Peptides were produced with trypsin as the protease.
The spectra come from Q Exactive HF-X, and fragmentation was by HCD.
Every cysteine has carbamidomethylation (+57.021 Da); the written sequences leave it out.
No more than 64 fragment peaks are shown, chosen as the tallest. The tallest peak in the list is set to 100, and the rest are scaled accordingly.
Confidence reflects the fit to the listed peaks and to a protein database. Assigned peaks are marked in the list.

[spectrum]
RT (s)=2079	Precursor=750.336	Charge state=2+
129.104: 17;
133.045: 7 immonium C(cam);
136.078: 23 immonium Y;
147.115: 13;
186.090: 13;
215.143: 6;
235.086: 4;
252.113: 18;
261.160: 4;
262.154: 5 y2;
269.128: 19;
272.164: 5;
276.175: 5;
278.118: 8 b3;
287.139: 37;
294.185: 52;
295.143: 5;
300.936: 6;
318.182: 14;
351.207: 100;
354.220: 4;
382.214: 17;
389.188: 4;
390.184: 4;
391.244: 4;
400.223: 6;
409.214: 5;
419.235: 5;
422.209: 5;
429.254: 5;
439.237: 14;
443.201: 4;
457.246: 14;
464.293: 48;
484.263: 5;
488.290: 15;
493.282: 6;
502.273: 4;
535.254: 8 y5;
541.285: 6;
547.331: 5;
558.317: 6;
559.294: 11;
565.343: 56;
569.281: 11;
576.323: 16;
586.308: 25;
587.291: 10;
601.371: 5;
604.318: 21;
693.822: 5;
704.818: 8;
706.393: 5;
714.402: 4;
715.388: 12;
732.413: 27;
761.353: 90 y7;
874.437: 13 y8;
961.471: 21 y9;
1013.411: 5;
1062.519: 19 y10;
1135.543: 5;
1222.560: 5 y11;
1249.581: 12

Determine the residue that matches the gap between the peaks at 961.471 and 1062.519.
The step is 101.048; threonine (T) has residue mass 101.048 and matches it.

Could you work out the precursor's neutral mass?
Mass (neutral) 1498.657 Da, computed as (m/z − 1.00728) × 2.

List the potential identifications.
GGYCTSLPESGESR - confident